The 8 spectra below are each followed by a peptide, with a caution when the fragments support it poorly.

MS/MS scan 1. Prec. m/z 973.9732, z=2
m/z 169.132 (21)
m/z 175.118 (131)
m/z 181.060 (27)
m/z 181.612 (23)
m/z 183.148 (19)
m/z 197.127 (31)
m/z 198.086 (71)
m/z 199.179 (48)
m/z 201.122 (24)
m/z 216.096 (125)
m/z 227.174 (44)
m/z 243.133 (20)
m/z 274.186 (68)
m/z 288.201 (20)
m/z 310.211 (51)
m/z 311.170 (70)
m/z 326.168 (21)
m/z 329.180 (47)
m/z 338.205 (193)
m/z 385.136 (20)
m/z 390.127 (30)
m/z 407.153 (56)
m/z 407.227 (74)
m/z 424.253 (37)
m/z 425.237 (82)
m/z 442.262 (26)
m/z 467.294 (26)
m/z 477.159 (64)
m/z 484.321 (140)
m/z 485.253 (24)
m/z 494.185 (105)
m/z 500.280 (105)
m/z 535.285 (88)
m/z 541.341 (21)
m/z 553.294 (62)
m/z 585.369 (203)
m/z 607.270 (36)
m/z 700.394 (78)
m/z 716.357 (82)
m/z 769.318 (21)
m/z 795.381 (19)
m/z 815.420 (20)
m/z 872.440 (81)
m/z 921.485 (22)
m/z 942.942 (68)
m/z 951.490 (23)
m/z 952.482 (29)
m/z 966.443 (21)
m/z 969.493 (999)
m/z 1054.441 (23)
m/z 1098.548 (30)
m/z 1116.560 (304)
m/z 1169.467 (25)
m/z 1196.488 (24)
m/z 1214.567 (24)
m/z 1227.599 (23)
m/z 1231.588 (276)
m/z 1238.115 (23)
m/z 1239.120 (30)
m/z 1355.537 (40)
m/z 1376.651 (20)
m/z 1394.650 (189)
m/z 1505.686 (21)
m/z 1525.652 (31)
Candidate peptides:
  (-18.01)-ELLSQYDFPGDDTPIVR (confidence 65%)
Peaks accounted for: 175.12 y(1), 197.13 a(2), 198.09 internal-SQ-H2O, 199.18 internal-LL-CO, 201.12 internal-LS, 216.10 internal-SQ, 227.17 internal-LL, 274.19 y(2), 310.21 a(3), 311.17 internal-LSQ-H2O, 329.18 internal-LSQ, 338.21 b(3), 385.14 internal-PGDD, 407.15 internal-QYD, 407.23 b(4)-H2O, 425.24 b(4), 442.26 internal-LLSQ, 467.29 y(4)-NH3, 484.32 y(4), 485.25 y(9)++, 494.19 internal-SQYD, 535.29 b(5)-H2O, 553.29 b(5), 585.37 y(5), 700.39 y(6), 716.36 b(6), 815.42 y(7), 872.44 y(8), 951.49 y(9)-H2O, 969.49 y(9), 1098.55 y(10)-H2O, 1116.56 y(10), 1214.57 y(11)-NH3, 1231.59 y(11), 1376.65 y(12)-H2O, 1394.65 y(12), 1505.69 y(13)-NH3

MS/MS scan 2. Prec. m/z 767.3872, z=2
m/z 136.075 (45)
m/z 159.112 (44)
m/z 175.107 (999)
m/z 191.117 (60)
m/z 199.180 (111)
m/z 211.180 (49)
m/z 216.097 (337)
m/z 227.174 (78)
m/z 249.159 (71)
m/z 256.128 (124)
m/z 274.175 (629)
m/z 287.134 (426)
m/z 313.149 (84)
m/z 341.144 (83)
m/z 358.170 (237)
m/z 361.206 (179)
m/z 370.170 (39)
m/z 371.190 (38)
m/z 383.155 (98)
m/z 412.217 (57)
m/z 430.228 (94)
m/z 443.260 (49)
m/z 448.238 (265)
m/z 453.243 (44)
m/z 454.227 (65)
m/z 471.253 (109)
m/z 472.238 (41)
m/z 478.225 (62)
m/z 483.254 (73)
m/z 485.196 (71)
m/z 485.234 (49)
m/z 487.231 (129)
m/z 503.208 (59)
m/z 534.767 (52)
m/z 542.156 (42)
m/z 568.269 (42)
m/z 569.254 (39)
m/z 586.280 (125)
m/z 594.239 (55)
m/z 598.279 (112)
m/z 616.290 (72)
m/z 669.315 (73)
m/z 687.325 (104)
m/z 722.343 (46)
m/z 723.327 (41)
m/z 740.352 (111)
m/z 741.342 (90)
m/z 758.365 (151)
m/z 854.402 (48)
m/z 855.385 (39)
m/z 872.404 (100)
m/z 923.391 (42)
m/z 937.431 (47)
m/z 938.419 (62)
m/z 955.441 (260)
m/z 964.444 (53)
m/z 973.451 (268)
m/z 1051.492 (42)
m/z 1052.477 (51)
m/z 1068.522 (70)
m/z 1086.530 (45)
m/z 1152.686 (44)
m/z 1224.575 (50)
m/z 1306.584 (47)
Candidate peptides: unassigned

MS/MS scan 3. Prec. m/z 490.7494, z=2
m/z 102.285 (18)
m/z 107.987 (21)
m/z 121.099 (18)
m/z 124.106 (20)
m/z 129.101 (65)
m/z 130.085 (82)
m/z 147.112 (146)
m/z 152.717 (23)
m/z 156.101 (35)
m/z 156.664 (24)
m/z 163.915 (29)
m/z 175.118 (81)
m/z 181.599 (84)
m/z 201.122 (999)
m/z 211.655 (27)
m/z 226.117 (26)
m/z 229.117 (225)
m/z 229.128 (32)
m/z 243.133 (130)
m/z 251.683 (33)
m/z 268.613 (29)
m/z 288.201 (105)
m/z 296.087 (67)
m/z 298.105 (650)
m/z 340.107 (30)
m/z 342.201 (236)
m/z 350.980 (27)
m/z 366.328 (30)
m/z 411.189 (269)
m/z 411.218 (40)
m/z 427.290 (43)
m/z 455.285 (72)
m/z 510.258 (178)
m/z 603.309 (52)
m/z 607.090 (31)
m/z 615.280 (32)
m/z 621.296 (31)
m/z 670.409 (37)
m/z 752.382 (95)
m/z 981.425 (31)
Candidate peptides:
  DILEVIC(+47.98)K (confidence 90%)
Molecular formula: C41H73N9O16S; Share of listed intensity explained: 75%; Bond coverage: 6 of 7
Peaks accounted for: 129.10 y(1)-H2O, 130.09 y(1)-NH3, 147.11 y(1), 201.12 a(2), 229.12 b(2), 243.13 internal-LE, 298.11 y(2), 342.20 b(3), 411.19 y(3), 455.29 internal-ILEV, 510.26 y(4), 752.38 y(6)

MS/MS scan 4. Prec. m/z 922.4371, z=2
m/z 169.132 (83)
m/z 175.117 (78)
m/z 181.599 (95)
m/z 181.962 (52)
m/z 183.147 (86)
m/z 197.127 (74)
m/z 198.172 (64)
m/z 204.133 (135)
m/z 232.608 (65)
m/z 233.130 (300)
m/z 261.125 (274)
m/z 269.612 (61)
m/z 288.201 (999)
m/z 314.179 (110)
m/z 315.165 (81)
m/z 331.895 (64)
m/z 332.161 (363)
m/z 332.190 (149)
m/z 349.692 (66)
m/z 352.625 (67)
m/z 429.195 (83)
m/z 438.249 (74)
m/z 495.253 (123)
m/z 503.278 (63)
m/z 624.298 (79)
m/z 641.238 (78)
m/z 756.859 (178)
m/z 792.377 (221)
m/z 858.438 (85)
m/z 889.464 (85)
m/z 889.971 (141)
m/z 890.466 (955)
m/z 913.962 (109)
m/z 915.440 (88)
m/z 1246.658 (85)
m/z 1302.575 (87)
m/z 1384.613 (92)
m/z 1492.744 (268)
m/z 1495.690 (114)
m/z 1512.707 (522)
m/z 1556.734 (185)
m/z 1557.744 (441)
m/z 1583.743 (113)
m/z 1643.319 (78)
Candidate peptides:
  M(+15.99)IAPILDEIADEYQGK plus a sodium ion in place of a proton (+21.982 Da), site not determined (confidence 40%)
Peaks accounted for: 197.13 b(2)-CH4SO, 204.13 y(2), 233.13 a(2), 261.13 b(2), 314.18 y(3)-H2O, 315.17 y(3)-NH3, 332.16 b(3), 332.19 y(3), 429.20 internal-EIAD, 495.25 y(4), 624.30 y(5), 756.86 y(13)++, 792.38 y(14)++, 1302.58 y(11), 1495.69 y(13)-NH3, 1583.74 y(14)

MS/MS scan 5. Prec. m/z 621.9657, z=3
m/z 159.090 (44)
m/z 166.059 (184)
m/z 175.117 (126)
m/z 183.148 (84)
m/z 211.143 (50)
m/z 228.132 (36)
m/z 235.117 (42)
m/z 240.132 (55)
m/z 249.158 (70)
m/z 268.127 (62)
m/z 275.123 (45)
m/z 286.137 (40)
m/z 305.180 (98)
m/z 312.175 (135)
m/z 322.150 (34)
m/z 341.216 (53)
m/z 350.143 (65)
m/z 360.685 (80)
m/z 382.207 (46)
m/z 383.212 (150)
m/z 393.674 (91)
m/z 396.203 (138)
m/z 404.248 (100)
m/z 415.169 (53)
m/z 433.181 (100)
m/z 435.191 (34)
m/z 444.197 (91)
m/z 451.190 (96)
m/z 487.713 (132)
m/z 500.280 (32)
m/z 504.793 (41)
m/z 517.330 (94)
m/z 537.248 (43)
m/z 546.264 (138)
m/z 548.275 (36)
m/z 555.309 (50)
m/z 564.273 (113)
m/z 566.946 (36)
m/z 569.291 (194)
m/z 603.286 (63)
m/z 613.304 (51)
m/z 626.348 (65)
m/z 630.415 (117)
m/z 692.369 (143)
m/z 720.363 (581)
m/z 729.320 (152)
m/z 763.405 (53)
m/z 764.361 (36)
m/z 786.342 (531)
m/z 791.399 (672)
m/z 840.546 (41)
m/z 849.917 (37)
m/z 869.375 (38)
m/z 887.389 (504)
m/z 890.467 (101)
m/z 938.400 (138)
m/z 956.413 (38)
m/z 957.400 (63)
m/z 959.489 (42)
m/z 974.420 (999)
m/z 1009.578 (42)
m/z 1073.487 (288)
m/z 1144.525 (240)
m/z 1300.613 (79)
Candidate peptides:
  (+27.99)-HPSTIGVAVSTGC(+57.02)WAHR (confidence 80%)
Peaks accounted for: 159.09 imm. W, 166.06 b(1), 175.12 y(1), 228.13 internal-GVA, 235.12 a(2), 268.13 internal-PST-H2O, 286.14 internal-PST, 312.18 y(2), 322.15 a(3), 341.22 internal-IGVA, 350.14 b(3), 360.69 b(7)++, 383.21 y(3), 393.67 y(6)++, 396.20 b(8)++, 433.18 b(4)-H2O, 435.19 y(7)-H2O++, 444.20 y(7)++, 451.19 b(4), 487.71 y(8)++, 537.25 y(9)++, 546.26 b(5)-H2O, 555.31 internal-PSTIGV, 564.27 b(5), 566.95 y(16)+++, 569.29 y(4), 603.29 b(6)-H2O, 692.37 a(7), 720.36 b(7), 729.32 y(5), 763.41 a(8), 786.34 y(6), 791.40 b(8), 849.92 y(16)++, 869.38 y(7)-H2O, 887.39 y(7), 890.47 b(9), 956.41 y(8)-H2O, 957.40 y(8)-NH3, 959.49 b(10)-H2O, 974.42 y(8), 1073.49 y(9), 1144.53 y(10), 1300.61 y(12)

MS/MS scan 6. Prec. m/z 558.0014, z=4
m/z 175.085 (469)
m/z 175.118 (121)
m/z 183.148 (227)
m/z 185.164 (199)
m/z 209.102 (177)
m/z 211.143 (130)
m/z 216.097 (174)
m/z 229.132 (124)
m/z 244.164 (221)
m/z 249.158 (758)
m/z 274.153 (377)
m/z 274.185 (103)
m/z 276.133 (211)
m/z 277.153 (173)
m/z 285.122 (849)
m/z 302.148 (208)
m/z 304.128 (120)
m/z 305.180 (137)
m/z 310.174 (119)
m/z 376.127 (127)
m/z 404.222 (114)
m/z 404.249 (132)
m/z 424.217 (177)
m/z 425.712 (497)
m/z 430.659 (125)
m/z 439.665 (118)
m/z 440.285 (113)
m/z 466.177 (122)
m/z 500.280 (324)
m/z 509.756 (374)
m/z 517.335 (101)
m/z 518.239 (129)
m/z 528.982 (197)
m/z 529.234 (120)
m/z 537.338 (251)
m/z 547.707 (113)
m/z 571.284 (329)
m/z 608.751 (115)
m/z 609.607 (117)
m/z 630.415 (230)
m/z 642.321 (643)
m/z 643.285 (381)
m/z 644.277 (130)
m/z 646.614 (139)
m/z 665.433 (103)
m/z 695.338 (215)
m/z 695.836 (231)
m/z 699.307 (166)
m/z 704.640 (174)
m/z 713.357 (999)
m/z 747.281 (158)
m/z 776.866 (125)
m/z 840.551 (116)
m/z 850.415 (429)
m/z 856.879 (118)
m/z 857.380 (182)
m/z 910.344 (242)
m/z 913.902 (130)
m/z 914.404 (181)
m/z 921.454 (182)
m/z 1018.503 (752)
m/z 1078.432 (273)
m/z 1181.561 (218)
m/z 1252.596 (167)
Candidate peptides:
  VW(+15.99)TNC(+57.02)YHAYPAHAAFGGYK (confidence 75%)
Peaks accounted for: 209.10 internal-HA, 216.10 internal-TN, 274.15 a(2), 276.13 internal-AFG, 302.15 b(2), 304.13 internal-W(+15.99)T, 310.17 y(2), 376.13 internal-TNC(+57.02), 424.22 y(4), 425.71 y(8)++, 509.76 y(10)++, 571.28 y(5), 609.61 y(16)+++, 642.32 y(6), 643.29 y(17)+++, 695.34 y(13)++, 695.84 y(13)++ isotope, 713.36 y(7), 776.87 y(14)++, 850.42 y(8), 856.88 y(15)++, 857.38 y(15)++ isotope, 913.90 y(16)++, 914.40 y(16)++ isotope, 921.45 y(9), 1018.50 y(10), 1181.56 y(11), 1252.60 y(12)

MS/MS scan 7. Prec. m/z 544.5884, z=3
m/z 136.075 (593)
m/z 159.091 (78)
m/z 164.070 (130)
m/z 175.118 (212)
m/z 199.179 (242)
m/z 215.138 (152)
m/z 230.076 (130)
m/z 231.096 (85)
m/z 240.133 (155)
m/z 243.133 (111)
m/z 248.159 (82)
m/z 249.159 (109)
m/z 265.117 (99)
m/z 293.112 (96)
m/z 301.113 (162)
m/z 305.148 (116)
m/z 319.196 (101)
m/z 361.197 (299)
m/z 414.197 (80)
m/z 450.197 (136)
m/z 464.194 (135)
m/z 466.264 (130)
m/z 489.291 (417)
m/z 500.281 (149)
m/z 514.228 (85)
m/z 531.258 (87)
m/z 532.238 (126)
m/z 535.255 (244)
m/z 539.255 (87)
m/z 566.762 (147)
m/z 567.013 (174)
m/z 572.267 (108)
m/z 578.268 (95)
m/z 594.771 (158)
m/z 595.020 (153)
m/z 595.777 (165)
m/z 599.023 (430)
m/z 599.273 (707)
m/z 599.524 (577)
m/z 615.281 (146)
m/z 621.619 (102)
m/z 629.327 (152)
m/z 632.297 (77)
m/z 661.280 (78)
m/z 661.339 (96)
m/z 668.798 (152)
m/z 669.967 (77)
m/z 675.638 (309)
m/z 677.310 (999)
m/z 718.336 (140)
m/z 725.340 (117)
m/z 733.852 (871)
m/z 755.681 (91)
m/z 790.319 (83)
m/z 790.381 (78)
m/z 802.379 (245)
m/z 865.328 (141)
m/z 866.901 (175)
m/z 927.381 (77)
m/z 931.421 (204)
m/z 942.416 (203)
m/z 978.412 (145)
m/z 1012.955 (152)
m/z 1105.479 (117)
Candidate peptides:
  LINDAYDS(-18.01)EYFATK (confidence 20%)
  LINDAYDSE(-18.01)YFATK (confidence 10%)
  LINDAYD(-18.01)SEYFATK (confidence 10%)
Peaks accounted for (first sequence): 136.08 imm. Y, 199.18 a(2), 248.16 y(2), 319.20 y(3), 414.20 y(7)++, 466.26 y(4), 629.33 y(5), 942.42 y(8), 1105.48 y(9)

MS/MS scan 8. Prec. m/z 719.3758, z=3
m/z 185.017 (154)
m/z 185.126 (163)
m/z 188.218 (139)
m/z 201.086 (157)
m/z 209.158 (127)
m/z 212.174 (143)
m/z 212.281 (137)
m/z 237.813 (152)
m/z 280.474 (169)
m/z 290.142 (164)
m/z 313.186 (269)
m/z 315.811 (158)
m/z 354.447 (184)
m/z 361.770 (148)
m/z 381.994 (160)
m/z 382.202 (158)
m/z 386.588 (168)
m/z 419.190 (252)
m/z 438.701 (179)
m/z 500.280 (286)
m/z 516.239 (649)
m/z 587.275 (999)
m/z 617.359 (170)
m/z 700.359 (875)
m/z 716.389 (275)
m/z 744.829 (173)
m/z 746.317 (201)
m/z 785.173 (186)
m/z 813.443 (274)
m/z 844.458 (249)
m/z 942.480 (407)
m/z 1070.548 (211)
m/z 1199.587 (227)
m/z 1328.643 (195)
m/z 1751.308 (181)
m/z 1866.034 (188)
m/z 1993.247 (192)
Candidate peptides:
  EAIFALAQIEQELIAPEN(+0.98)R (confidence 98%)
Molecular formula: C96H154N24O32; Share of listed intensity explained: 57%; Bond coverage: 12 of 18
Peaks accounted for: 185.13 internal-AI, 201.09 b(2), 290.14 y(2), 313.19 internal-LAQ, 419.19 y(3), 516.24 y(4), 587.28 y(5), 700.36 y(6), 716.39 b(7), 813.44 y(7), 844.46 b(8), 942.48 y(8), 1070.55 y(9), 1199.59 y(10)

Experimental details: The protease here was trypsin. For these measurements the instrument was Orbitrap Fusion Lumos and fragmentation was done by HCD.